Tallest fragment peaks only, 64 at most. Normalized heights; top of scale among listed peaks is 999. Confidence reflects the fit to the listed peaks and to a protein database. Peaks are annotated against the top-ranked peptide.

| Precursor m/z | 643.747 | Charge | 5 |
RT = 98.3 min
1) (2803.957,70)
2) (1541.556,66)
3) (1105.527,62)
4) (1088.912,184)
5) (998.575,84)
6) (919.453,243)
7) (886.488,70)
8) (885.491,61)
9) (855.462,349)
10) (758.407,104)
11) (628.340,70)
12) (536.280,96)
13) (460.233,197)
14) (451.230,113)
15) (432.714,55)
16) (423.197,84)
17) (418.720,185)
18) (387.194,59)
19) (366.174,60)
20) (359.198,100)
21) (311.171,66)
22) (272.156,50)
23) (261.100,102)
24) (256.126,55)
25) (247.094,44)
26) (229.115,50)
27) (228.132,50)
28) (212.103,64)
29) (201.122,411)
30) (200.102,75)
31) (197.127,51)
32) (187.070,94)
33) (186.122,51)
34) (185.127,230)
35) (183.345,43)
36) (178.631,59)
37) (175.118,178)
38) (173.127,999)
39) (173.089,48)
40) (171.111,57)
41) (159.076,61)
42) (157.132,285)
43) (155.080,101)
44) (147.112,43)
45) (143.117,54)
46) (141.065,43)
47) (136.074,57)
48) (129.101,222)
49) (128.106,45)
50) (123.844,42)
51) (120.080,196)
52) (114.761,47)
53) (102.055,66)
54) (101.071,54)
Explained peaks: 175.118: y1 | 423.197: y3 | 212.103: y3^2+ | 536.280: y4 | 919.453: y8 | 460.233: y8^2+ | 1105.527: y10 | 201.122: b2 | 272.156: b3 | 885.491: b9 | 998.575: b10 | 628.340: b13^2+ | 359.198: y3-CH4SO | 758.407: y7-CH4SO | 855.462: y8-CH4SO | 451.230: y8-H2O^2+ | 173.127: a2 | 141.065: int TG-H2O | 143.117: int IG-CO | 155.080: int PG | 157.132: int LA-CO | 159.076: int TG | 171.111: int IG | 173.089: int AT | 185.127: int LA | 186.122: int GK | 187.070: int GE | 200.102: int AQ | 228.132: int AVG | 229.115: int DI | 256.126: int PGT | 101.071: immonium Q | 102.055: immonium E | 886.488: b9 iso1
Shortlist:
- SLATGKLVDIGEAVGIIAAQSIGEPGTQLTM(ox)R selected as M+2	highly likely, 90%
PTMs: oxidation on M31 | Chemical formula: C138H238N38O47S | Explained intensity: 74% | Protein: DNA-directed RNA polymerase subunit beta' (rpoC, Q8CJT1)

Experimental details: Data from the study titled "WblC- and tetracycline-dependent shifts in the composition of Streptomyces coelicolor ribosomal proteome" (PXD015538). Species of origin: Streptomyces coelicolor A3(2). Sample details: strain: A3(2); material: 70S ribosome fraction; genotype: wild type; treatment: untreated. Digestion was done with trypsin. Fragment spectra were generated by HCD and measured on Q Exactive.